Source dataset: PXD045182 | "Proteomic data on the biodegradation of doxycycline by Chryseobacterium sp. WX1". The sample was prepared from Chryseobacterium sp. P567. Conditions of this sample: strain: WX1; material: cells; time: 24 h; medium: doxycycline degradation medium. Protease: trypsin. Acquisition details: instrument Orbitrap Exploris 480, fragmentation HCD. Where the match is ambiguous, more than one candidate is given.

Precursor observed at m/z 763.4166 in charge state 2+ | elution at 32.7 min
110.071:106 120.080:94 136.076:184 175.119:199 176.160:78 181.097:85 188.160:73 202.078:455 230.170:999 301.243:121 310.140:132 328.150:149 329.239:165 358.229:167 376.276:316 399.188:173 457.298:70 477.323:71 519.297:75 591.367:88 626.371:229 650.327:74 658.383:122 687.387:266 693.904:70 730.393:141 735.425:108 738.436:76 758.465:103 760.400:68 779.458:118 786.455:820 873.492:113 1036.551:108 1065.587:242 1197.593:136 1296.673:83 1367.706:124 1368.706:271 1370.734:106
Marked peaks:
| m/z | ion |
|---|---|
| 230.17 | intact tag |
| 175.12 | y(1)+ |
| 136.08 | imm Y |
| 329.24 | b(1)+ |
| 1197.59 | y(10)+ |
| 301.24 | a(1)+ |
| 873.49 | b(6)+ |
| 1036.55 | b(7)+ |
| 760.40 | b(5)+ |
Call: [TMT6plex]-VTENSLYIAMR, firm, 99%
Calculated monoisotopic mass: 1524.8173 Da
Error: +0.9 ppm
Bonds covered: 5 of 10
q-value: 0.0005
Neutral mass: 1524.819 Da
Stretches of unproven order: T2-S5, I8-M10